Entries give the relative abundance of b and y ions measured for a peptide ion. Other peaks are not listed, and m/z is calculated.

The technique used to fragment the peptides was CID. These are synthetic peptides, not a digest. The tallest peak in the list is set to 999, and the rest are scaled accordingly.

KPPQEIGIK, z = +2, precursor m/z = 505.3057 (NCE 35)
226.155 50 b2+
317.218 20 y3+
392.732 60 y7++
430.302 80 y4+
441.258 999 y8++
580.309 50 b5+
687.404 20 y6+
693.393 10 b6+
750.414 20 b7+
784.456 280 y7+
863.499 80 b8+
881.509 240 y8+

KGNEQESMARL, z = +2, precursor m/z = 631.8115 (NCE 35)
186.124 20 b2+
288.203 60 y2+
300.167 30 b3+
359.240 130 y3+
429.209 110 b4+
490.281 140 y4+
539.253 30 y9++
557.268 150 b5+
566.264 400 b10++
567.764 20 y10++
577.313 689 y5+
686.310 180 b6+
706.355 490 y6+
773.342 60 b7+
834.414 699 y7+
904.383 110 b8+
963.456 220 y8+
975.420 110 b9+
1077.499 220 y9+
1134.521 999 y10+

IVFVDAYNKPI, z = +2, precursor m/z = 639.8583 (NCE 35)
213.160 150 b2+
229.155 509 y2+
357.250 230 y3+
360.228 240 b3+
459.297 170 b4+
460.248 50 y8++
471.293 280 y4+
525.785 60 b9++
533.782 430 y9++
574.324 300 b5+
583.316 60 y10++
634.356 20 y5+
645.361 40 b6+
705.393 270 y6+
808.424 260 b7+
820.420 799 y7+
919.488 310 y8+
922.467 230 b8+
1050.562 999 b9+
1066.557 839 y9+
1165.625 20 y10+

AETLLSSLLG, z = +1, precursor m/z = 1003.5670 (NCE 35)
415.219 36 b4+
476.271 18 y5+
528.303 109 b5+
589.356 91 y6+
615.335 164 b6+
702.440 327 y7+
803.487 54 y8+
815.451 999 b8+
928.535 18 b9+

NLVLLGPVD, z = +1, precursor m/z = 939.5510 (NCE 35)
327.203 140 b3+
330.166 180 y3+
387.187 190 y4+
440.287 340 b4+
500.271 300 y5+
553.371 599 b5+
610.392 609 b6+
613.356 889 y6+
707.445 160 b7+
712.424 220 y7+
806.513 999 b8+
825.508 430 y8+

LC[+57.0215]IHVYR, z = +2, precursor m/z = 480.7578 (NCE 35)
175.119 40 y1+
274.122 410 b2+
287.658 80 y4++
338.182 230 y2+
344.200 180 y5++
387.206 110 b3+
424.216 500 y6++
437.251 300 y3+
524.265 130 b4+
574.310 789 y4+
623.333 160 b5+
687.394 999 y5+
786.397 70 b6+
847.424 60 y6+

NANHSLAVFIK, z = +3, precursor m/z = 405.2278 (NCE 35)
130.602 38 y2++
147.113 38 y1+
186.087 151 b2+
204.136 38 y3++
253.670 151 y4++
260.197 57 y2+
289.189 245 y5++
319.156 75 b6++
354.675 57 b7++
389.247 75 y7++
407.265 19 y3+
457.777 19 y8++
506.334 584 y4+
514.798 999 y9++
550.317 698 y10++
577.371 584 y5+
637.305 57 b6+
690.455 19 y6+
708.342 57 b7+
777.487 19 y7+

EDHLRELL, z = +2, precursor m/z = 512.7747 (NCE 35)
382.136 631 b3+
390.685 999 b6++
447.227 579 b7++
448.253 421 y7++
495.220 315 b4+
530.330 263 y4+
643.414 263 y5+
780.363 105 b6+